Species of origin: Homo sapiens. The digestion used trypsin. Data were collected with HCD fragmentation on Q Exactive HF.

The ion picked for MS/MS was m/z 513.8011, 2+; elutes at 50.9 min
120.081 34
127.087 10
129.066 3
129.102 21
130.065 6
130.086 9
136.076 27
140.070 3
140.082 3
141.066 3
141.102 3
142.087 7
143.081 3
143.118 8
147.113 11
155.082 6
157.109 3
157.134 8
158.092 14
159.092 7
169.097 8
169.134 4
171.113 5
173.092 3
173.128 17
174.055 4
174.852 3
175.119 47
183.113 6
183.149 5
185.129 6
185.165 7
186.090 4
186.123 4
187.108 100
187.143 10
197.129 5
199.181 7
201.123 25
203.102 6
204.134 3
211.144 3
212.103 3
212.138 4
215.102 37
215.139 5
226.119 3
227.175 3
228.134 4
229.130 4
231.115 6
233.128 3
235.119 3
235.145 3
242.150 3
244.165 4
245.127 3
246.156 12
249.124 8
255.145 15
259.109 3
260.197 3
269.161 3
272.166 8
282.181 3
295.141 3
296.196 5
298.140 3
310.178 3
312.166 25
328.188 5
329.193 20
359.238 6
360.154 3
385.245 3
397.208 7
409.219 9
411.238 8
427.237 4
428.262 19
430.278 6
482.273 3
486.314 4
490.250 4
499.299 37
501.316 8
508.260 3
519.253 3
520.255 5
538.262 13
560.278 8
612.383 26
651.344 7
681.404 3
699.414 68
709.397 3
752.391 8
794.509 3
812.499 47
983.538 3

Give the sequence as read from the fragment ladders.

Precursor (2+) at m/z 513.8011: neutral mass 1025.588 Da.

y ions read from the C-terminal end; the starting point is water plus a proton (19.018):
y1 175.119: +156.101 = R
y3 329.193: +154.074 = a gap, perhaps G + P
y4 428.262: +99.069 = V
y5 499.299: +71.037 = A
y6 612.383: +113.084 = L/I
y7 699.414: +87.031 = S
y8 812.499: +113.085 = L/I
From the end of the y ladder to the whole peptide (MH+): 214.10 = a gap, perhaps D + V

b series, N-terminal end first, starting from the mass of a proton (1.007):
b2 215.102: +214.095 = a gap, perhaps D + V
b3 328.188: +113.086 = L/I

What the steps support is {214.095}LSLAV{154.074}R; they leave the rest open. L stands for leucine or isoleucine, which have the same mass.

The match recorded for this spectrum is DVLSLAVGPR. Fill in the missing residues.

- DV: calculated 214.095, observed 214.095
- GP: calculated 154.074, observed 154.074
The whole peptide comes to 1025.587 Da, against 1025.588 measured.

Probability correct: 99%
Marked peaks: 175.119 = y1, 329.193 = y3, 428.262 = y4, 499.299 = y5, 612.383 = y6, 699.414 = y7, 812.499 = y8, 215.102 = b2, 328.188 = b3, 157.109 = y1-18, 158.092 = y1-17, 255.145 = y2-17, 312.166 = y3-17, 411.238 = y4-17, 482.273 = y5-17, 681.404 = y7-18, 310.178 = b3-18, 397.208 = b4-18, 187.108 = a2, 127.087 = int GP-28, 143.118 = int AV-28, 155.082 = int GP, 157.134 = int LA-28, 171.113 = int AV, 173.128 = int LS-28, 183.113 = int LS-18, 185.129 = int LA, 201.123 = int LS, 228.134 = int AVG, 385.245 = int LSLA
Another precursor seems to contribute: EFTLEFSR (2+, m/z 514.76): 409.219 = y3, 538.262 = y4, 651.344 = y5, 752.391 = y6